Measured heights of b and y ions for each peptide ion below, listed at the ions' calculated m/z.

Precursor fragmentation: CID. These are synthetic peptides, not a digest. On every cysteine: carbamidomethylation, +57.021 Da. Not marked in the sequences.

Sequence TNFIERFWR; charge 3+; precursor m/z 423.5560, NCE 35
[
527.285|1.00 y7 2+
397.209|0.27 y5 2+
453.751|0.18 y6 2+
216.098|0.10 b2
584.307|0.06 y8 2+
332.688|0.04 y4 2+
363.166|0.03 b3
508.267|0.02 y3
181.103|0.01 y2 2+
361.198|0.01 y2
381.201|0.01 b6 2+
476.250|0.01 b4
605.293|0.01 b5
175.119|0.01 y1
254.637|0.01 y3 2+
761.394|0.01 b6
908.462|0.01 b7
664.368|0.01 y4
1094.542|0.01 b8
]

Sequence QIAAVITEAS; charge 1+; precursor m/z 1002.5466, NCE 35
[
897.504|1.00 b9
826.467|0.64 b8
596.377|0.25 b6
697.424|0.11 b7
483.293|0.10 b5
761.404|0.03 y8
520.261|0.02 y5
619.330|0.02 y6
690.367|0.02 y7
384.224|0.01 b4
407.177|0.01 y4
313.187|0.01 b3
874.488|0.01 y9
306.130|0.01 y3
]

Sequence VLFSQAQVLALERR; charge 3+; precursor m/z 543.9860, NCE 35
[
709.399|1.00 y12 2+
635.865|0.15 y11 2+
213.160|0.11 b2
765.941|0.08 y13 2+
528.320|0.04 y9 2+
592.349|0.04 y10 2+
360.228|0.02 b3
492.801|0.01 y8 2+
447.260|0.01 b4
575.319|0.01 b5
331.220|0.01 y2
757.468|0.01 y6
287.177|0.01 y4 2+
166.114|0.01 y2 2+
646.356|0.01 b6
728.420|0.01 b13 2+
428.772|0.01 y7 2+
573.347|0.01 y4
1299.731|0.01 b12
460.263|0.01 y3
856.536|0.01 y7
322.696|0.01 y5 2+
175.119|0.01 y1
986.567|0.01 b9
379.238|0.01 y6 2+
873.483|0.01 b8
1170.688|0.01 b11
1057.604|0.01 b10
]